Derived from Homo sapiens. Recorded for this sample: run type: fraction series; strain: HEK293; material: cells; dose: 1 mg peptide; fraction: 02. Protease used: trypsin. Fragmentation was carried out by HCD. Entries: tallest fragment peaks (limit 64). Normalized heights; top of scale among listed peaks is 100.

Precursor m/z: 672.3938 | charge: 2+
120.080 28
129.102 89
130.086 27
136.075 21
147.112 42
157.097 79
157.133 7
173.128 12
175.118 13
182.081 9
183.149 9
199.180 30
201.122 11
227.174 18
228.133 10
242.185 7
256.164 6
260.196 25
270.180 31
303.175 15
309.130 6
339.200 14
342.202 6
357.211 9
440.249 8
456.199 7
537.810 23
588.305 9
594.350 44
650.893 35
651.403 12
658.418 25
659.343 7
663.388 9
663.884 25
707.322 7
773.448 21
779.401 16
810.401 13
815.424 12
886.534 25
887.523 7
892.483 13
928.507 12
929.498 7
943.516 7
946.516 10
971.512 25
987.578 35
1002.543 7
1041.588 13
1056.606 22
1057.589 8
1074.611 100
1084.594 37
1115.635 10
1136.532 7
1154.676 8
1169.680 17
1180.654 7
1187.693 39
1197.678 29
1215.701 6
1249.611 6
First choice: (+43.01)-ILSTIDRELLK
ID confidence: 0.99
Lower-ranked matches: none
Mass error: -6.7 ppm
Protein: 26S proteasome regulatory subunit 6B (PSMC4, P43686)
Location: 115-125
Organism: Homo sapiens
Precursor neutral mass: 1342.773 Da
Stretches of unproven order: R7-E8
Interpreted peaks: 147.112 [y1]; 260.196 [y2]; 658.418 [y5]; 773.448 [y6]; 886.534 [y7]; 987.578 [y8]; 1074.611 [y9]; 537.810 [y9 2+]; 1187.693 [y10]; 594.350 [y10 2+]; 157.097 [b1]; 270.180 [b2]; 357.211 [b3]; 971.512 [b8]; 1084.594 [b9]; 1197.678 [b10]; 130.086 [y1-NH3]; 1056.606 [y9-H2O]; 1057.589 [y9-NH3]; 1169.680 [y10-H2O]; 339.200 [b3-H2O]; 440.249 [b4-H2O]; 1180.654 [b10-NH3]; 129.102 [a1]; 242.185 [a2]; 943.516 [a8]; 663.388 [prec-H2O 2+]; 663.884 [prec-NH3 2+]; 173.128 [int. LS-CO]; 199.180 [int. LL-CO]; 201.122 [int. LS]; 227.174 [int. LL]